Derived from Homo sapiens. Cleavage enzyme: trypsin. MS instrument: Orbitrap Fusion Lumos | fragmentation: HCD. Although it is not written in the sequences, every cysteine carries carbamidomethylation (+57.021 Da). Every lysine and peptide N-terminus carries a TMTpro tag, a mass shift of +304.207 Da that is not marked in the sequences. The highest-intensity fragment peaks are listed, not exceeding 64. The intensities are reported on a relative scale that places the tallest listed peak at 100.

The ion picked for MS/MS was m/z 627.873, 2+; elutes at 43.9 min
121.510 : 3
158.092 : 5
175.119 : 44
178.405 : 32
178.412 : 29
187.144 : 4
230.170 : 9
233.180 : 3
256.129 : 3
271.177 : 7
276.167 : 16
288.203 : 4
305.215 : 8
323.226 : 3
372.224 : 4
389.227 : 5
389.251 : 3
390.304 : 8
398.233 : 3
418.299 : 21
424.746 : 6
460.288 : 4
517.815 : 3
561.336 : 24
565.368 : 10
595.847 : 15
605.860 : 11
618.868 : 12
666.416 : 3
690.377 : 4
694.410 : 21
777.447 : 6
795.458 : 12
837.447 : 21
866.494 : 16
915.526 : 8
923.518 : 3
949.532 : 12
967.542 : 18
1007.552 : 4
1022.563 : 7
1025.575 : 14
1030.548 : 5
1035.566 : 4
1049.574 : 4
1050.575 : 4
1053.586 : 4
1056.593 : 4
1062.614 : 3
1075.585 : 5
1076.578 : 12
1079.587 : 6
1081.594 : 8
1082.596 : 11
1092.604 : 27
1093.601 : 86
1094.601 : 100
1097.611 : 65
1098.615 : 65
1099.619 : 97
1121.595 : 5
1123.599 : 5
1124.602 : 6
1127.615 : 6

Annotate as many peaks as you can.
175.119  y1 +R
288.203  y2 +L
389.251  y3 +T
460.288  y4 +A
561.336  y5 +T
690.377  y6 +E
837.447  y7 +F
418.299  b1 +L
565.368  b2 +F
694.410  b3 +E
795.458  b4 +T
866.494  b5 +A
967.542  b6 +T
158.092  y1-NH3
271.177  y2-NH3
372.224  y3-NH3
777.447  b4-H2O
949.532  b6-H2O
1062.614  b7-H2O
390.304  a1
666.416  a3
618.868  parent-H2O²⁺
305.215  tag ion

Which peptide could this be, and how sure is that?
LFETATLR
Assignment confidence: secure

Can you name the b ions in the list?
b1, b2, b3, b4, b5 and b6.

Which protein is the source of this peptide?
Endoplasmin (HSP90B1, P14625), residues 717 to 724.